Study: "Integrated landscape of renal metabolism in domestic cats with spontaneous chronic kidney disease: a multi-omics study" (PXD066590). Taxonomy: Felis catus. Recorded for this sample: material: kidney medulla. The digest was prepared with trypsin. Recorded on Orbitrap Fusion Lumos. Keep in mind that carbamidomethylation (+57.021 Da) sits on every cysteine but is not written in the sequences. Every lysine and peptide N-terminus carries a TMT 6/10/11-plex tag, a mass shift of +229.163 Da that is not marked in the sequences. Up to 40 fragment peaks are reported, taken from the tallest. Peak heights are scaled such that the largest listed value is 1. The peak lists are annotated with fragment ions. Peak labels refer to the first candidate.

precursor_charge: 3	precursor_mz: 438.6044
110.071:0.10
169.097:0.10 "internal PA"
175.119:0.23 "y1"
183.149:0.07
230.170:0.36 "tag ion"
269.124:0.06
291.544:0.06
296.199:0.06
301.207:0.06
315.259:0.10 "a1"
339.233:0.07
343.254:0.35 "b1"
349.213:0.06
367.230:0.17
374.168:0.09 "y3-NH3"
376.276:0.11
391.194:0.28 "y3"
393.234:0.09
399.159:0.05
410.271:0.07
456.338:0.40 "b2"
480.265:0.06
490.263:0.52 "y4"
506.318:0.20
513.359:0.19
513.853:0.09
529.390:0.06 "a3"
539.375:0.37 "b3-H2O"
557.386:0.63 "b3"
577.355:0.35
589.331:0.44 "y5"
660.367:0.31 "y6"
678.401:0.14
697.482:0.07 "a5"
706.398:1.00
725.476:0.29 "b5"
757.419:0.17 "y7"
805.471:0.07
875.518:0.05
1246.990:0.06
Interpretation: LITPAVVSER
How sure: 0.99
Modifications: only the fixed ones | Formula: C56[13C]4H105N14[15N]O17 | Calculated mass: 1312.7917 Da | Backbone bonds with an ion: 8 of 9 | Precursor neutral mass: 1312.791 Da | Order not fixed by the main ion series: S8-E9